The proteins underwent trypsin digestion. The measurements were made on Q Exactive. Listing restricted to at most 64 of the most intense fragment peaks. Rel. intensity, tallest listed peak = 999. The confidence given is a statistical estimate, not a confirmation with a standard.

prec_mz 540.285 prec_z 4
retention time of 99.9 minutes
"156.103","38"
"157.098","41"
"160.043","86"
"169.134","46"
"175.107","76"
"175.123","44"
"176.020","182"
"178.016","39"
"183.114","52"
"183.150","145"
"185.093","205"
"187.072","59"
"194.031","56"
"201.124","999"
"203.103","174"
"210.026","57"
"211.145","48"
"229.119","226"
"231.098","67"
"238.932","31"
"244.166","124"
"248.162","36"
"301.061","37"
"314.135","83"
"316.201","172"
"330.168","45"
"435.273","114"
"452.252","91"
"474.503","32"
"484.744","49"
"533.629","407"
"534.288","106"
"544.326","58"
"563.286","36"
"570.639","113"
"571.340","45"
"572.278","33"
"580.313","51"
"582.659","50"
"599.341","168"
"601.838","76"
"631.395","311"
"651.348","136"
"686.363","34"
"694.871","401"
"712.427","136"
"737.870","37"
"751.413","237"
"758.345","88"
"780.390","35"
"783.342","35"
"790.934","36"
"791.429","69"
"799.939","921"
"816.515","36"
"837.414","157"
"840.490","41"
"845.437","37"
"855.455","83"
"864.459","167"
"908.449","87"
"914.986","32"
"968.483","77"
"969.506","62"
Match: DLTTEPLGEDRDGKPVFLR (confidence 99%)
Mods: none | Elemental formula: C94H152N26O32 | Monoisotopic mass: 2157.1066 Da | Matched intensity: 66% | Measured neutral mass: 2157.111 Da | Stretches of unproven order: D1-L2, G8-E9, R11-D12, G13-K14, P15-V16, F17-R19
Assignments: TT-CO internal 175.107, PL-CO internal 183.150, TT-H2O internal 185.093, GE internal 187.072, a2 201.124, TT internal 203.103, PL internal 211.145, b2 229.119, TE internal 231.098, y5²⁺ 316.201, b3 330.168, y3 435.273, y14³⁺ 533.629, y9²⁺ 544.326, y10²⁺ 601.838, y5 631.395, y12-NH3²⁺ 686.363, y12²⁺ 694.871, y13²⁺ 751.413, y14-H2O²⁺ 790.934, y14-NH3²⁺ 791.429, y14²⁺ 799.939, y7 816.515, y15-H2O²⁺ 855.455, y15²⁺ 864.459, y16²⁺ 914.986